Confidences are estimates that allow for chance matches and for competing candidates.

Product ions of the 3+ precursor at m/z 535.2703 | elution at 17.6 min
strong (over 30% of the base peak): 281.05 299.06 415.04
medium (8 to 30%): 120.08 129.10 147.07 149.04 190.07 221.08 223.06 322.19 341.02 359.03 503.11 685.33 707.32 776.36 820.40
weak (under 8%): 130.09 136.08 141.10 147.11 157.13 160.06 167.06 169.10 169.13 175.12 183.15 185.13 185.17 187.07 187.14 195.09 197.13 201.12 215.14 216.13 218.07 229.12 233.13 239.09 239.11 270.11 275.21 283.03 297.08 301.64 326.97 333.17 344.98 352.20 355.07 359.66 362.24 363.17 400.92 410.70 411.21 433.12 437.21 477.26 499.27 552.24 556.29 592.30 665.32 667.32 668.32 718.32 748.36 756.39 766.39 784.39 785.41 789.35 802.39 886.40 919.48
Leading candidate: HTIFGEVLDDDSKK
Confidence: confident, 99%
Molecular formula: C70H110N18O25; Mass error: +0.1 ppm; Intensity explained: 18%; Bond coverage: 12 of 13; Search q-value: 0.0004; Measured neutral mass: 1602.789 Da
Matched peaks:
685.33 b6
707.32 y6
820.40 y7
129.10 y1-H2O
120.08 imm F
667.32 b6-H2O
784.39 b7
592.30 y5
766.39 b7-H2O
477.26 y4
556.29 b5
239.11 b2
147.11 y1
410.70 y7²⁺
352.20 b3
130.09 y1-NH3
499.27 b4
362.24 y3
275.21 y2
919.48 y8
802.39 y7-H2O

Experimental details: Protease used: trypsin. Instrument: Q Exactive HF; fragmentation: HCD.